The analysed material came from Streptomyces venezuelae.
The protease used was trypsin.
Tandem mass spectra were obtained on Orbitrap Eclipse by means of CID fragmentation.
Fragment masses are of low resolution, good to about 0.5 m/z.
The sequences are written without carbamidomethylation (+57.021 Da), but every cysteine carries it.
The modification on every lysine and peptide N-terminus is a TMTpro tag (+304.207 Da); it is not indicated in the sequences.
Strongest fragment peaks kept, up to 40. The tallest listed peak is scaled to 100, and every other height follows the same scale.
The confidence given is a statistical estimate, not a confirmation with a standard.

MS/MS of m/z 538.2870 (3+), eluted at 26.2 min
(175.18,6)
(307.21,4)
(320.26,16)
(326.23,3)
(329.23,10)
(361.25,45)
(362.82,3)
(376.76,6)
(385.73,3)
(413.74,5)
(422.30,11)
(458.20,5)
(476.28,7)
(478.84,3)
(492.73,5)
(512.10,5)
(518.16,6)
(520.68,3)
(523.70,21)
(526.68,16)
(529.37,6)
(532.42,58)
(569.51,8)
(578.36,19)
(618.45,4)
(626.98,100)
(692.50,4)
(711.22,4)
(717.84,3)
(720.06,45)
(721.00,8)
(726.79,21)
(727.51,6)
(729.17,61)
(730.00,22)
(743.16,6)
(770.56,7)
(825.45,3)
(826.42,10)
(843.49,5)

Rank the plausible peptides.
NHTIPNRDGER
Estimated probability: 0.99
Other candidates: none

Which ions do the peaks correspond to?
- 175.18: y1+
- 329.23: b3++
- 361.25: y3+
- 385.73: b4++
- 422.30: y7++
- 458.20: y4-H2O+
- 476.28: y4+
- 478.84: y8++
- 529.37: y9++
- 532.42: precursor-H2O+++
- 569.51: b7++
- 626.98: b8++
- 720.06: b10++
- 770.56: b4+
- 825.45: y7-H2O+
- 826.42: y7-NH3+
- 843.49: y7+

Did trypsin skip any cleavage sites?
Missed after R7; count 1.